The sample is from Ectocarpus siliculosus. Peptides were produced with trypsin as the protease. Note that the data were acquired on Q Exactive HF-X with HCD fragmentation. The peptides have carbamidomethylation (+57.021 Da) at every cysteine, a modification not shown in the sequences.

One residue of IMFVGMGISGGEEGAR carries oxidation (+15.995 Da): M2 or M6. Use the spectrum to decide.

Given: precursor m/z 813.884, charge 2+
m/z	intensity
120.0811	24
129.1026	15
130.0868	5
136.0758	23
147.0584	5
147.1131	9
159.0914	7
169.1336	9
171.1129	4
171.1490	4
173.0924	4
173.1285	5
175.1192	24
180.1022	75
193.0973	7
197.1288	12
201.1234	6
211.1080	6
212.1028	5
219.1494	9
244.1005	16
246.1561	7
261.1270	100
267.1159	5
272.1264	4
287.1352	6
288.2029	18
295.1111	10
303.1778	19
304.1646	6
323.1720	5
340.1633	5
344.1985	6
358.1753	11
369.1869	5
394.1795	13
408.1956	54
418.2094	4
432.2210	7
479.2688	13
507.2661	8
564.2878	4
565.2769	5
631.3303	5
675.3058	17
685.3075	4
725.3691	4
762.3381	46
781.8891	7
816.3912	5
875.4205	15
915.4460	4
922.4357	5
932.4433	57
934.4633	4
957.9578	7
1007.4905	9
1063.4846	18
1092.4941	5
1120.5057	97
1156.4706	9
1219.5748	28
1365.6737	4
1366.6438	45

Compatible with b2 at 261.1270, b3 at 408.1956 and y12 at 1120.5057: M2. Not compatible: M6. The modification lies on M2, hence IM[Oxidation]FVGMGISGGEEGAR.

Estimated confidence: 99%
Peak labels: 120.0811 imm(F), 171.1129 internal-GI, 173.1285 internal-IS-CO, 175.1192 y1, 197.1288 b2-CH4SO, 201.1234 internal-IS, 246.1561 y2, 261.1270 b2, 267.1159 internal-M[Oxidation]F-CO, 295.1111 internal-M[Oxidation]F, 303.1778 y3, 304.1646 internal-FVG, 344.1985 b3-CH4SO, 394.1795 internal-M[Oxidation]FV, 408.1956 b3, 432.2210 y4, 479.2688 a4, 507.2661 b4, 564.2878 b5, 631.3303 b6-CH4SO, 675.3058 y7, 762.3381 y8, 781.8891 p-CH4SO++, 875.4205 y9, 932.4433 y10, 1063.4846 y11, 1120.5057 y12, 1219.5748 y13, 1366.6438 y14